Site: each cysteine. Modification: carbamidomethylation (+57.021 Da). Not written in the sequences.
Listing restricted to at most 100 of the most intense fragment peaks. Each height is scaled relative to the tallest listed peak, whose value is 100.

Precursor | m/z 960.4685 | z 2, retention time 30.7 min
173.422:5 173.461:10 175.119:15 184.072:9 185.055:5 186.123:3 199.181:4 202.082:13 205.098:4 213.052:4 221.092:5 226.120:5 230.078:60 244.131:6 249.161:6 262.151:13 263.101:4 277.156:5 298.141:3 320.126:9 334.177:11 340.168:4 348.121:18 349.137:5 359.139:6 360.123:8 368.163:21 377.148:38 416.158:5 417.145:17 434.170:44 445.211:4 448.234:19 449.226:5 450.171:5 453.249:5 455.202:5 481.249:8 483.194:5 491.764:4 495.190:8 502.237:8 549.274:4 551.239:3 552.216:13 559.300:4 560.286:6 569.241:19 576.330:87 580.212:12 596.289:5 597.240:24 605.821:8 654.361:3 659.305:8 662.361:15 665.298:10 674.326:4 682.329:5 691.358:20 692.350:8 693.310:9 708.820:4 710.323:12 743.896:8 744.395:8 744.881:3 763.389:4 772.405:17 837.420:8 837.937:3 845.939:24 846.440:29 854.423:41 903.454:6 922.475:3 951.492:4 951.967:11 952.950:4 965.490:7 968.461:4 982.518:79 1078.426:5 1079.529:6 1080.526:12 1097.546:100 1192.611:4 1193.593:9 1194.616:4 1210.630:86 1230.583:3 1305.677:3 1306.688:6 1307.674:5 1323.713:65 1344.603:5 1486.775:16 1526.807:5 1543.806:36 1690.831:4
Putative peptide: NDFGYLIDKYDKWSR
Assignment confidence: 50%
Next best: NDFGYIIDKYDKWSR (prob. 50%)
The I/L forms fit the peaks equally well.
Observed mass: 1918.922 Da
Ion assignments under the best match: {"y_8": 1097.546, "y_4": 576.330, "y_9": 1210.630, "y_7": 982.518, "y_10": 1323.713, "b_2": 230.078, "b_4": 434.170, "y_6": 854.423, "b_3": 377.148, "y_12": 1543.806, "y_13²⁺ iso1": 846.440, "y_13²⁺": 845.939, "b_5": 597.240, "int. FGY": 368.163, "y_5": 691.358, "a_5": 569.241, "y_3": 448.234, "b_4-NH3": 417.145, "y_12²⁺": 772.405, "y_11": 1486.775, "y_1": 175.119, "y_10²⁺": 662.361, "y_2": 262.151, "a_2": 202.082, "y_8-NH3": 1080.526, "b_5-NH3": 580.212, "b_6": 710.323, "int. GYL": 334.177, "parent-NH3²⁺": 951.967, "int. DFG": 320.126, "y_9-NH3": 1193.593, "y_9²⁺": 605.821, "b_3-NH3": 360.123, "int. FGYL": 481.249, "y_11²⁺ iso1": 744.395, "y_13-NH3²⁺": 837.420, "y_11²⁺": 743.896, "y_7-NH3": 965.490, "y_8-H2O": 1079.529, "int. YL-CO": 249.161, "y_10-NH3": 1306.688, "y_14²⁺": 903.454, "int. DK": 244.131, "b_3-H2O": 359.139, "b_4-H2O": 416.158, "b_11": 1344.603, "int. GY": 221.092, "int. DFGY": 483.194, "a_6": 682.329, "int. YL": 277.156, "y_4-NH3": 559.300, "b_2-NH3": 213.052, "y_12-H2O²⁺": 763.389, "int. FG": 205.098, "y_5-NH3": 674.326, "y_8²⁺": 549.274, "y_7²⁺": 491.764, "y_9-H2O": 1192.611}

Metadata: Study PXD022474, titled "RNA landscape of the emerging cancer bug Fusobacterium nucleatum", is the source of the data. Sampled organism(s): Fusobacterium nucleatum subsp. nucleatum ATCC 23726. Sample conditions: strain: ATCC 23726. The sample was digested using trypsin. Fragmentation was carried out by HCD, with Orbitrap Fusion as the instrument.